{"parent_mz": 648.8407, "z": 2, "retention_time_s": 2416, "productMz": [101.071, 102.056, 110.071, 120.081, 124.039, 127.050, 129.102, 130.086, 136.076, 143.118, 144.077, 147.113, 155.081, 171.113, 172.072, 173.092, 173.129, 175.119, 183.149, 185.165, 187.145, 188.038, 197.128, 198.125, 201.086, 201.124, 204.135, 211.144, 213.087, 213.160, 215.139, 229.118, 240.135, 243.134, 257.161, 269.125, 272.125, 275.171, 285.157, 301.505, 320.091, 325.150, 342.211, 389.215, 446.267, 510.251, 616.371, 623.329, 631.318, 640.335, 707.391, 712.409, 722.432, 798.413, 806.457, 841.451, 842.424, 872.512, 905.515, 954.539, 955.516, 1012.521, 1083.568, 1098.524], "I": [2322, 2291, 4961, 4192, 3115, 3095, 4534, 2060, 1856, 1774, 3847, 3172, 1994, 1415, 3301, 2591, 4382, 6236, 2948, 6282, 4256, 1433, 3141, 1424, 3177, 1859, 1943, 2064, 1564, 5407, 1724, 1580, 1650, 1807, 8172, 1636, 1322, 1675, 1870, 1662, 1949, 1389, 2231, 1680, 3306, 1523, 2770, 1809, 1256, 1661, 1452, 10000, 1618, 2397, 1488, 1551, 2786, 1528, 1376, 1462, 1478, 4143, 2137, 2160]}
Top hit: (cam)-NIGIMAHIDAGK
Chance of being right: 85%
Alternatives: another sequence or form (15%)
Modifications: carbamidomethylation on the N-terminus
Elemental formula: C55H93N17O17S
Share of listed intensity explained: 27%
Bonds covered: 8 of 11
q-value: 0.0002
Source protein: Elongation factor G (fusA, A0ABY6IAE1)
Species: Streptomyces peucetius
Identified fragments: y1 (147.11) | y2 (204.14) | y3 (275.17) | y6 (640.34) | y8 (842.42) | y9 (955.52) | y10 (1012.52) | b1 (172.07) | b2 (285.16) | y1-H2O (129.10) | y1-NH3 (130.09) | b3-NH3 (325.15) | a1 (144.08) | a2 (257.16) | Imm-H (110.07)

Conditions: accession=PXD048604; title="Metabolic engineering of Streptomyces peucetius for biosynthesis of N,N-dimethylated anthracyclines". This one is from Streptomyces peucetius subsp. caesius. Proteolysis was carried out with trypsin. Fragmentation: HCD; instrument: Q Exactive HF.